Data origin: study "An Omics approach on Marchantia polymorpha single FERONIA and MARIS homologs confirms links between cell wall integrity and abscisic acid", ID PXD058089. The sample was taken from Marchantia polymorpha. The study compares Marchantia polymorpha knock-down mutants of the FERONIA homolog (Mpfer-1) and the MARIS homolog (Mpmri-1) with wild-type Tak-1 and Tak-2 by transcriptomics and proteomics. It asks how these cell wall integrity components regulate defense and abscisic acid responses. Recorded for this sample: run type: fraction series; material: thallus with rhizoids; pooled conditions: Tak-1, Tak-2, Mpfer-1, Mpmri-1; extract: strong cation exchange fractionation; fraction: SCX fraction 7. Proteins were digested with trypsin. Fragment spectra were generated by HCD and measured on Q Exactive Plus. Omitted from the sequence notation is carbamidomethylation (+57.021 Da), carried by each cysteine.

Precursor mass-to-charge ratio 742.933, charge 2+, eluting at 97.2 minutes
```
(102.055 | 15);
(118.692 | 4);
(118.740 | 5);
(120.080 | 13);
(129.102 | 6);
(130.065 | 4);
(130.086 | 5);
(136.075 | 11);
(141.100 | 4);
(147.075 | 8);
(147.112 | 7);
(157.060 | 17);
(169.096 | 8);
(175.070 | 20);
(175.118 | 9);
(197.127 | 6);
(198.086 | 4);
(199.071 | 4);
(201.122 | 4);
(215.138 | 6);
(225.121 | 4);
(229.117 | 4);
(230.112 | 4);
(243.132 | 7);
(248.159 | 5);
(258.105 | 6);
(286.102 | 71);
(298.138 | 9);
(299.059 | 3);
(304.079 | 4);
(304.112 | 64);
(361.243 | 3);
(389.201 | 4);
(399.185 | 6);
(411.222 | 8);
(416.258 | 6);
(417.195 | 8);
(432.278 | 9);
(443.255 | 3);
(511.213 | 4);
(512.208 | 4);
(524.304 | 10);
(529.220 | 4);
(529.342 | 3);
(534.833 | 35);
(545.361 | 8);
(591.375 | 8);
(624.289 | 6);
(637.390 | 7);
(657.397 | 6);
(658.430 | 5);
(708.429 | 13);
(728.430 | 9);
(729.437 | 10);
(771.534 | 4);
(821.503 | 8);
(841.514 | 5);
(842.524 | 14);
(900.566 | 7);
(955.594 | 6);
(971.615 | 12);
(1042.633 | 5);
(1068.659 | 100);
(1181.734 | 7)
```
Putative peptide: SSELPAELLLALTK (confident)
Mods: none
Molecular formula: C67H117N15O22
Calculated monoisotopic mass: 1483.8498 Da
Intensity explained: 73%
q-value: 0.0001
From protein: RNA helicase (AXG93_223s1020, A0A176W7Y6)
Protein's organism: Marchantia polymorpha
Neutral mass: 1483.851 Da
Peaks accounted for: {"1068.659": "y(10)", "286.102": "b(3)-H2O", "304.112": "b(3)", "534.833": "y(10)²⁺", "175.070": "b(2)", "157.060": "b(2)-H2O", "102.055": "imm. E", "971.615": "y(9)", "524.304": "int(PAELL)", "432.278": "y(4)", "298.138": "int(PAE)", "169.096": "int(PA)", "417.195": "b(4)", "147.075": "a(2)", "411.222": "int(ELPA)", "591.375": "y(11)²⁺", "545.361": "y(5)", "243.132": "int(EL)", "147.112": "y(1)", "900.566": "y(8)", "637.390": "int(PAELLL)", "1181.734": "y(11)", "399.185": "b(4)-H2O", "197.127": "int(LT-H2O)", "129.102": "y(1)-H2O", "215.138": "int(LT)", "248.159": "y(2)", "130.086": "y(1)-NH3", "771.534": "y(7)", "141.100": "int(PA-CO)", "225.121": "int(EL-H2O)", "389.201": "a(4)", "361.243": "y(3)"}